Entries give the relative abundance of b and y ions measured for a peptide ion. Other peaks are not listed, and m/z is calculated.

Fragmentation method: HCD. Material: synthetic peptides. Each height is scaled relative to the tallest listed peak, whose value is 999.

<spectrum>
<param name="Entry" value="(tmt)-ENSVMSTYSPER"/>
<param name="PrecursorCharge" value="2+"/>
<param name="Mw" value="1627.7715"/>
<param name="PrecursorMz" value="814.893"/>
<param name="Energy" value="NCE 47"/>
<mz>175.119 304.162 359.213 401.214 473.256 488.246 560.288 651.310 659.356 752.357 790.397 839.389 877.429 970.430 978.476 1270.573</mz>
<abundance>999 60 450 230 410 110 839 90 589 40 250 50 170 60 40 40</abundance>
<ann>"y1" "y2" "b1" "y3" "b2" "y4" "b3" "y5" "b4" "y6" "b5" "y7" "b6" "y8" "b7" "y11"</ann>
</spectrum>

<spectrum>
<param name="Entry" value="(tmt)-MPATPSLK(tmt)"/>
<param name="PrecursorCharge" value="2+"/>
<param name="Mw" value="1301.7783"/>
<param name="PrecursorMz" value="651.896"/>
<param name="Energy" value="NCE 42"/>
<mz>337.226 361.211 376.276 387.750 458.263 489.360 529.301 576.392 630.348 673.445 774.492 814.433 845.529 942.582</mz>
<abundance>60 999 539 10 80 190 170 120 160 759 110 20 50 250</abundance>
<ann>"y4²⁺" "b1" "y1" "y5²⁺" "b2" "y2" "b3" "y3" "b4" "y4" "y5" "b6" "y6" "y7"</ann>
</spectrum>

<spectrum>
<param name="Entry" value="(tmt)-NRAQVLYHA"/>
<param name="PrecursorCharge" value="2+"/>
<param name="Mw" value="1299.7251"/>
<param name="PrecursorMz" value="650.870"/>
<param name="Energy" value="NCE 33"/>
<mz>227.114 390.177 399.743 456.285 503.261 537.817 602.330 606.346 699.410 798.478 801.425 911.562 1074.626</mz>
<abundance>909 200 50 350 60 699 40 999 40 110 40 280 659</abundance>
<ann>"y2" "y3" "b5²⁺" "b6²⁺" "y4" "b7²⁺" "y5" "b8²⁺" "b4" "b5" "y7" "b6" "b7"</ann>
</spectrum>

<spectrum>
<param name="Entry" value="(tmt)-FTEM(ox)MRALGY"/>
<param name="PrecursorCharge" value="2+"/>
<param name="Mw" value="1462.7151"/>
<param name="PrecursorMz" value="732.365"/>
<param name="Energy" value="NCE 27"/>
<mz>182.081 239.103 352.187 377.239 423.224 478.286 521.257 556.775 579.325 607.329 613.317 641.828 710.365 754.364 857.401 1087.491</mz>
<abundance>170 350 130 999 140 260 809 240 569 759 859 599 959 539 480 969</abundance>
<ann>"y1" "y2" "y3" "b1" "y4" "b2" "b6²⁺" "b7²⁺" "y5" "b3" "b8²⁺" "b9²⁺" "y6" "b4" "y7" "y9"</ann>
</spectrum>

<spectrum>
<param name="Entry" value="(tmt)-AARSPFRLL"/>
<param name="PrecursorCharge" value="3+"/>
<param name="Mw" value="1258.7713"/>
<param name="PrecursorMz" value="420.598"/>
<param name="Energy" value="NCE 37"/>
<mz>132.102 245.186 264.676 301.207 308.192 323.208 356.719 372.244 401.287 430.253 480.293 528.346 548.355 645.408 732.440 859.499</mz>
<abundance>150 90 649 400 330 200 40 519 130 360 110 30 539 999 519 50</abundance>
<ann>"y1" "y2" "b3²⁺" "b1" "b4²⁺" "y5²⁺" "b5²⁺" "b2" "y3" "b6²⁺" "y8²⁺" "b3" "y4" "y5" "y6" "b6"</ann>
</spectrum>

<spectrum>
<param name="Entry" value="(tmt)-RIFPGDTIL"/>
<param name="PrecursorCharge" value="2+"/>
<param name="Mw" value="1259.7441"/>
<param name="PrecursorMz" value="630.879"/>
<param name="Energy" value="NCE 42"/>
<mz>132.102 245.186 372.242 386.271 400.753 458.266 499.355 508.790 646.424 800.498 915.525 1016.573</mz>
<abundance>40 30 20 120 40 999 40 100 30 20 220 40</abundance>
<ann>"y1" "y2" "b4²⁺" "b1" "b5²⁺" "b6²⁺" "b2" "b7²⁺" "b3" "b5" "b6" "b7"</ann>
</spectrum>

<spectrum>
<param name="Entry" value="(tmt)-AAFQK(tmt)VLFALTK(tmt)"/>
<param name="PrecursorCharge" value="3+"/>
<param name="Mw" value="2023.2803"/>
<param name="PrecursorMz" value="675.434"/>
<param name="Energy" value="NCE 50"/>
<mz>301.207 372.244 376.276 477.323 502.818 519.313 552.352 590.407 608.895 647.371 661.445 682.429 717.947 808.513 921.597 1004.629 1020.665 1103.698 1216.782 1363.850</mz>
<abundance>999 739 420 310 400 480 250 170 160 500 160 50 10 110 110 70 30 30 20 10</abundance>
<ann>"b1" "b2" "y1" "y2" "b5²⁺" "b3" "b6²⁺" "y3" "b7²⁺" "b4" "y4" "b8²⁺" "b9²⁺" "y5" "y6" "b5" "y7" "b6" "b7" "b8"</ann>
</spectrum>

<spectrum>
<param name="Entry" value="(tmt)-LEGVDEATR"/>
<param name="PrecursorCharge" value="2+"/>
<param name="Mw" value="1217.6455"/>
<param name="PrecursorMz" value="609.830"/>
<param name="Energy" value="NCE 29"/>
<mz>175.119 276.167 343.254 347.204 472.297 476.246 529.318 591.273 628.387 743.414 747.363 872.456 876.406 943.493 1044.541</mz>
<abundance>270 20 210 340 230 999 20 20 120 969 260 370 230 240 180</abundance>
<ann>"y1" "y2" "b1" "y3" "b2" "y4" "b3" "y5" "b4" "b5" "y7" "b6" "y8" "b7" "b8"</ann>
</spectrum>

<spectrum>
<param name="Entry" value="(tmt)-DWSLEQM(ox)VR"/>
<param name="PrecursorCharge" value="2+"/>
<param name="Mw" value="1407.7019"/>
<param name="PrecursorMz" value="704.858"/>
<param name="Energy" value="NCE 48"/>
<mz>175.119 274.187 345.197 531.276 618.308 731.393 860.435 988.494</mz>
<abundance>749 250 999 320 759 290 240 40</abundance>
<ann>"y1" "y2" "b1" "b2" "b3" "b4" "b5" "b6"</ann>
</spectrum>

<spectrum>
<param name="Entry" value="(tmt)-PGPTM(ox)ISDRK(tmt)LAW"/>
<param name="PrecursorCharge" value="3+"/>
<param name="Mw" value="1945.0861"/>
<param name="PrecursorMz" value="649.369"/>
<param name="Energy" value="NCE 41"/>
<mz>205.097 276.134 327.223 384.244 451.792 481.297 509.306 552.822 582.345 609.364 729.380 746.476 842.464 902.577 1017.604 1104.636 1217.720</mz>
<abundance>250 125 23 681 999 23 182 68 431 409 159 272 57 125 45 79 45</abundance>
<ann>"y1" "y2" "b1" "b2" "y5²⁺" "b3" "y6²⁺" "y7²⁺" "b4" "y8²⁺" "b5" "y4" "b6" "y5" "y6" "y7" "y8"</ann>
</spectrum>

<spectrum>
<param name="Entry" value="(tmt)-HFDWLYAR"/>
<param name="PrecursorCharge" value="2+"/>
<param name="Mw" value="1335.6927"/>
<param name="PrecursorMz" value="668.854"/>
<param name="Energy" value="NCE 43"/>
<mz>175.119 246.156 367.229 408.206 409.219 514.298 522.303 629.324 708.383 815.404 823.410 928.488 970.478 1162.588</mz>
<abundance>839 110 490 110 110 150 90 999 949 340 110 130 190 80</abundance>
<ann>"y1" "y2" "b1" "b4²⁺" "y3" "b2" "y4" "b3" "y5" "b4" "y6" "b5" "y7" "b7"</ann>
</spectrum>

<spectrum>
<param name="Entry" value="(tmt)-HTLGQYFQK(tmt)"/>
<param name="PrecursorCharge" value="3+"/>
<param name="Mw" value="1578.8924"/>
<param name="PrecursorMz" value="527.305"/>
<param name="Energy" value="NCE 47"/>
<mz>184.118 234.642 291.184 319.695 367.229 376.276 383.724 468.277 504.334 581.361 638.382 651.403 766.441 814.466</mz>
<abundance>110 210 80 120 919 999 60 819 629 250 420 270 200 50</abundance>
<ann>"b1²⁺" "b2²⁺" "b3²⁺" "b4²⁺" "b1" "y1" "b5²⁺" "b2" "y2" "b3" "b4" "y3" "b5" "y4"</ann>
</spectrum>